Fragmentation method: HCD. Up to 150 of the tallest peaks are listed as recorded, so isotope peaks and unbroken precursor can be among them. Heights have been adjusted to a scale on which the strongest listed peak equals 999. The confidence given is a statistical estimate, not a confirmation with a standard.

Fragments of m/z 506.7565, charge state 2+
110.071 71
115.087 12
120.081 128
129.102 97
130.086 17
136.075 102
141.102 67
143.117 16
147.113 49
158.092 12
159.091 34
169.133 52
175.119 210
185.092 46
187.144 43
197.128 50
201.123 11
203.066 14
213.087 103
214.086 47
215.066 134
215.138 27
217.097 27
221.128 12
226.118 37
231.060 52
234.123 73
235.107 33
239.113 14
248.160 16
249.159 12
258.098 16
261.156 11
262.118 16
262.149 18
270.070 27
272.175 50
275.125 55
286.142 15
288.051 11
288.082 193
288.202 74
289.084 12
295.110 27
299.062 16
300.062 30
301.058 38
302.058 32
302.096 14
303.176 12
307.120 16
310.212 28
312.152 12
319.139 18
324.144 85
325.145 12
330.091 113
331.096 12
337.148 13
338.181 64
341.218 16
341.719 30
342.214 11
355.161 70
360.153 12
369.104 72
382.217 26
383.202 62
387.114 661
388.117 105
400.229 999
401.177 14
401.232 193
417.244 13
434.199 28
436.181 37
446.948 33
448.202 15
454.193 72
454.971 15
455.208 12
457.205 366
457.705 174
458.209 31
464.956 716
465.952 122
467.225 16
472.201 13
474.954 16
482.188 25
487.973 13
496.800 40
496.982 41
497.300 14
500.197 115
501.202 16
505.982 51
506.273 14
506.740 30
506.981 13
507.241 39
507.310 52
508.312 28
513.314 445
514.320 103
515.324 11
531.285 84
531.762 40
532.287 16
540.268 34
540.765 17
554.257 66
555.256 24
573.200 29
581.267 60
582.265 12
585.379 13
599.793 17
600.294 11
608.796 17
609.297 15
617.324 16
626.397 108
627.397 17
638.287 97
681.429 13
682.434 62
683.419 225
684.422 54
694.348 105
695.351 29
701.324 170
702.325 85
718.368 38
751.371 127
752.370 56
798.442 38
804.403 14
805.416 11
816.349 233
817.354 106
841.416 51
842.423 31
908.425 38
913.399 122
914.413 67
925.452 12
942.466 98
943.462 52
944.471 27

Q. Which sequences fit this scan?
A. {"[Acetyl]-GDDGLIPQR": 0.99}

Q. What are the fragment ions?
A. 175.119 -> y1, 303.176 -> y2, 400.229 -> y3, 513.314 -> y4, 626.397 -> y5, 683.419 -> y6, 342.214 -> y6(2+), 798.442 -> y7, 215.066 -> b2, 330.091 -> b3, 387.114 -> b4, 500.197 -> b5, 158.092 -> y1-17, 382.217 -> y3-18, 383.202 -> y3-17, 369.104 -> b4-18, 482.188 -> b5-18, 302.096 -> a3, 472.201 -> a5, 288.082 -> internal DDG, 289.084 -> internal DDG M+1, 331.096 -> b3 M+1, 388.117 -> b4 M+1, 401.232 -> y3 M+1, 501.202 -> b5 M+1, 514.320 -> y4 M+1, 515.324 -> y4 M+2, 627.397 -> y5 M+1, 684.422 -> y6 M+1

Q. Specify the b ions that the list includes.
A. b2, b3, b4 and b5.

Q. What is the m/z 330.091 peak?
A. m/z 330.091, ion b3, the first 3 residues (GDD), charge 1+.

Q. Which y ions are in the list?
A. y1, y2, y3, y4, y5, y6 and y7.